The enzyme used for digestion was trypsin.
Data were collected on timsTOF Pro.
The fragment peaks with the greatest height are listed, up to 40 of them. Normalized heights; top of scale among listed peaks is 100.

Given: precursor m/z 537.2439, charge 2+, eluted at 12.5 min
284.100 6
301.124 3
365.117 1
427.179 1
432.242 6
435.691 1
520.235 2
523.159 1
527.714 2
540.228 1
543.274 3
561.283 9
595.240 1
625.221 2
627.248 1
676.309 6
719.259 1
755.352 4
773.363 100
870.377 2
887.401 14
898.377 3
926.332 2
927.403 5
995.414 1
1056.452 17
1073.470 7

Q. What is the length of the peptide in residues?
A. It contains 9 residues.

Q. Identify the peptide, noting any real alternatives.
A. WNPDEPTSK (very high)

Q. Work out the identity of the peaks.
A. y4 = 432.242 | y5 = 561.283 | y6 = 676.309 | y7 = 773.363 | y8 = 887.401 | b2 = 301.124 | y5-H2O = 543.274 | y7-H2O = 755.352 | y8-NH3 = 870.377 | y8-NH3²⁺ = 435.691 | b2-NH3 = 284.100 | b5-NH3 = 625.221 | internal PDEPT = 540.228